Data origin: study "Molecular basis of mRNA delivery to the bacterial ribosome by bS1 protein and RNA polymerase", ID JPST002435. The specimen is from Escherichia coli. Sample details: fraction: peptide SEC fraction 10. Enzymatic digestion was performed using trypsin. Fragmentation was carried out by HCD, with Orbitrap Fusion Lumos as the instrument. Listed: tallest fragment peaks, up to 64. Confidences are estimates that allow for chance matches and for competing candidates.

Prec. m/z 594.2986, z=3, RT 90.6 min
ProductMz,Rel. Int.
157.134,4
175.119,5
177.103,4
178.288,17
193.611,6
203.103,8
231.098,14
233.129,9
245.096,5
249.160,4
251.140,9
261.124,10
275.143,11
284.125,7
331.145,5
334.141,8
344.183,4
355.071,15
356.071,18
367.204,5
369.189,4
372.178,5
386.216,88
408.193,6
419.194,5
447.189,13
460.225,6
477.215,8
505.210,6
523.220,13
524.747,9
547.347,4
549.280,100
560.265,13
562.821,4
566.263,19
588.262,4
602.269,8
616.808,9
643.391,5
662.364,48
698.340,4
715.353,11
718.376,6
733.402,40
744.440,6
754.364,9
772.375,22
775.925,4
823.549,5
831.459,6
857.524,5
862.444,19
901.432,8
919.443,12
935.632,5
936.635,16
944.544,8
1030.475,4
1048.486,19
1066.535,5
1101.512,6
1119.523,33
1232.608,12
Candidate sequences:
1) TELEELGFEALYPNR, probability 0.99
Mods: none | Elemental formula: C80H121N19O27 | Explained intensity: 66% | Bonds covered: 11 of 14 | Species: Escherichia coli | Measured neutral mass: 1779.874 Da | Order not fixed by the main ion series: T1-E2, P13-N14
Interpreted peaks: 175.119: y1, 386.216: y3, 193.611: y3++, 549.280: y4, 275.143: y4++, 662.364: y5, 733.402: y6, 367.204: y6++, 862.444: y7, 1066.535: y9, 231.098: b2, 344.183: b3, 602.269: b5, 715.353: b6, 772.375: b7, 919.443: b8, 1048.486: b9, 1119.523: b10, 1232.608: b11, 369.189: y3-NH3, 754.364: b7-H2O, 901.432: b8-H2O, 1030.475: b9-H2O, 1101.512: b10-H2O, 203.103: a2, 233.129: int YP-CO, 261.124: int YP, 334.141: int GFE, 372.178: int ELE